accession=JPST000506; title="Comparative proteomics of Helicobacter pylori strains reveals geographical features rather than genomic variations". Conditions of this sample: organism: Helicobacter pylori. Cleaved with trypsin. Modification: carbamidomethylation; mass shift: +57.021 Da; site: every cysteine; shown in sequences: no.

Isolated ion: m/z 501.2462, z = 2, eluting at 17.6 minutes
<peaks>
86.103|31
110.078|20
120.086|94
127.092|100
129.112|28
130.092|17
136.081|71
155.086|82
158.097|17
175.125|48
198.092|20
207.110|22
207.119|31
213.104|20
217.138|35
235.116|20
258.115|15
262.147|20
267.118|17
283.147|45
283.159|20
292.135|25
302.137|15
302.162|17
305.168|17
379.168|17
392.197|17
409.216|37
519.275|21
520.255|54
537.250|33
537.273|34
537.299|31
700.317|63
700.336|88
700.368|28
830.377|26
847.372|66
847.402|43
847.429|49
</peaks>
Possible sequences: {"GPFYQSFR": "99%"}
Modifications: none; Precursor error: +1.2 ppm; Explained intensity: 22%; Cleavages seen: 4 of 7; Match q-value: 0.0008; Source protein: 1-deoxy-D-xylulose-5-phosphate synthase (dxs, O25121); Measured neutral mass: 1000.478 Da; Residues whose order the peaks leave open: G1-P2, S6-R8
Peak annotations: y3 = 409.216, y4 = 537.273, y5 = 700.336, y6 = 847.402, y3-17 = 392.197, y4-17 = 520.255, y6-17 = 830.377, imm. R = 129.112